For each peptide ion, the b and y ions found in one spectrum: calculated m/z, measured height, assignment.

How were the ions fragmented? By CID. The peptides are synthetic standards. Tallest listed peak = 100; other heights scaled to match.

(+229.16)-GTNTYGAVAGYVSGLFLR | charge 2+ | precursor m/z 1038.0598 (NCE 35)
	388.239 (7) b2
	435.271 (5) y3
	502.282 (23) b3
	506.285 (2) y9++
	541.803 (4) y10++
	548.355 (4) y4
	591.338 (2) y11++
	603.330 (33) b4
	605.377 (13) y5
	626.856 (7) y12++
	655.367 (3) y13++
	692.409 (31) y6
	736.898 (2) y14++
	766.393 (38) b5
	787.422 (3) y15++
	791.477 (30) y7
	823.415 (47) b6
	844.444 (3) y16++
	894.452 (100) b7
	954.541 (19) y8
	993.520 (85) b8
	1011.562 (68) y9
	1064.557 (45) b9
	1082.599 (100) y10
	1121.579 (35) b10
	1181.668 (54) y11
	1252.705 (23) y12
	1284.642 (31) b11
	1309.726 (93) y13
	1383.711 (28) b12
	1470.743 (10) b13
	1472.790 (50) y14
	1527.764 (8) b14
	1573.837 (19) y15
	1640.848 (11) b15
	1687.880 (12) y16
	1787.917 (7) b16
	1788.928 (15) y17
	1901.001 (17) b17

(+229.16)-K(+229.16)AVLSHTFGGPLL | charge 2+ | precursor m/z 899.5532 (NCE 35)
	342.239 (2) y3
	399.260 (2) y4
	456.282 (2) y5
	547.858 (11) b6++
	587.428 (8) b1
	598.382 (18) b7++
	603.350 (4) y6
	658.465 (8) b2
	671.916 (19) b8++
	700.427 (35) b9++
	704.398 (3) y7
	728.937 (52) b10++
	757.534 (12) b3
	777.464 (15) b11++
	834.006 (100) b12++
	841.457 (6) y8
	870.618 (18) b4
	928.489 (7) y9
	957.650 (11) b5
	1041.573 (4) y10
	1094.709 (14) b6
	1140.641 (1) y11
	1195.756 (8) b7
	1211.678 (3) y12
	1342.825 (3) b8
	1399.846 (3) b9
	1456.868 (7) b10

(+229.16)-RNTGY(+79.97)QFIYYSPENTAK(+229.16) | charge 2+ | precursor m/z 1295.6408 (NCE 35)
	376.276 (13) y1
	386.271 (4) b1
	447.313 (17) y2
	500.314 (2) b2
	548.361 (10) y3
	601.362 (6) b3
	645.316 (6) b8++
	651.332 (1) y9++
	658.383 (3) b4
	662.403 (30) y4
	726.847 (1) b9++
	791.446 (6) y5
	888.499 (100) y6
	901.413 (6) b5
	964.943 (2) b13++
	966.953 (2) y13++
	975.531 (95) y7
	995.464 (3) y14++
	1029.472 (13) b6
	1045.987 (3) y15++
	1072.488 (3) b15++
	1103.009 (4) y16++
	1108.007 (2) b16++
	1138.594 (52) y8
	1176.540 (20) b7
	1301.657 (28) y9
	1414.742 (12) y10
	1452.687 (26) b9
	1561.810 (12) y11
	1615.751 (62) b10
	1689.869 (4) y12
	1702.783 (10) b11
	1799.836 (3) b12
	1928.878 (15) b13
	1932.898 (2) y13
	1989.920 (4) y14

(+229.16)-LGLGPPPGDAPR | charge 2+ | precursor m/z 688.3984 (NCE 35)
	272.172 (3) y2
	343.254 (63) b1
	400.276 (19) b2
	458.236 (1) y4
	513.360 (29) b3
	570.381 (41) b4
	612.310 (4) y6
	667.434 (8) b5
	709.363 (5) y7
	806.416 (35) y8
	863.437 (37) y9
	918.561 (2) b8
	976.521 (7) y10
	1033.588 (100) b9
	1104.625 (11) b10
	1201.678 (2) b11

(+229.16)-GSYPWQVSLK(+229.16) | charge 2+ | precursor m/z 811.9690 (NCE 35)
	287.192 (6) b1
	374.224 (23) b2
	376.276 (34) y1
	489.360 (22) y2
	495.303 (1) y6++
	537.287 (57) b3
	576.392 (39) y3
	625.361 (4) y8++
	634.340 (3) b4
	675.460 (27) y4
	820.419 (7) b5
	948.478 (36) b6
	989.598 (9) y6
	1047.546 (28) b7
	1086.651 (100) y7
	1134.578 (12) b8
	1247.662 (10) b9
	1249.714 (10) y8
	1336.746 (6) y9

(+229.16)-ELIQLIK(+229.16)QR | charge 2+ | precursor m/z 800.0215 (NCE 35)
	303.178 (4) y2
	359.213 (67) b1
	443.805 (17) y5++
	472.297 (79) b2
	507.835 (6) y6++
	564.377 (6) y7++
	585.381 (56) b3
	620.919 (67) y8++
	648.936 (31) b7++
	660.435 (42) y3
	712.966 (42) b8++
	713.440 (100) b4
	773.519 (44) y4
	826.524 (50) b5
	886.604 (44) y5
	939.608 (33) b6
	1014.662 (81) y6
	1127.746 (56) y7
	1240.830 (48) y8
	1296.865 (12) b7
	1424.924 (27) b8

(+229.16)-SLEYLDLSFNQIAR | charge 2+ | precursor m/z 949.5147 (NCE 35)
	317.202 (22) b1
	359.240 (4) y3
	430.286 (30) b2
	487.299 (7) y4
	559.329 (100) b3
	601.342 (12) y5
	670.354 (2) y11++
	722.392 (79) b4
	748.410 (20) y6
	791.417 (1) y13++
	835.476 (100) b5
	950.503 (2) b6
	1063.553 (93) y9
	1150.619 (22) b8
	1176.637 (42) y10
	1297.688 (4) b9
	1339.700 (60) y11
	1411.731 (9) b10
	1468.743 (24) y12
	1539.789 (8) b11
	1581.827 (16) y13
	1652.873 (7) b12
	1723.910 (12) b13

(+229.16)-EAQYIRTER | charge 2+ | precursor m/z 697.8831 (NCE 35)
	304.162 (3) y2
	359.213 (26) b1
	405.209 (10) y3
	419.233 (1) y6++
	430.250 (9) b2
	483.262 (1) y7++
	495.782 (19) b6++
	518.780 (67) y8++
	546.306 (11) b7++
	558.308 (15) b3
	561.310 (5) y4
	610.827 (100) b8++
	674.394 (9) y5
	721.372 (16) b4
	834.456 (16) b5
	837.458 (5) y6
	965.516 (4) y7
	990.557 (7) b6
	1036.553 (19) y8
	1091.605 (4) b7
	1220.647 (67) b8

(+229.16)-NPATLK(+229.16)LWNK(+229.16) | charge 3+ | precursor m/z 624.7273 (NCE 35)
	344.213 (24) b1
	376.276 (8) y1
	441.266 (1) b2
	490.319 (13) y2
	512.303 (3) b3
	542.350 (19) b6++
	573.874 (10) y5++
	598.892 (22) b7++
	613.351 (4) b4
	630.416 (3) y6++
	676.398 (17) y3
	680.939 (9) y7++
	691.932 (11) b8++
	716.458 (4) y8++
	726.435 (3) b5
	748.953 (15) b9++
	764.984 (100) y9++
	789.482 (13) y4
	1146.740 (2) y5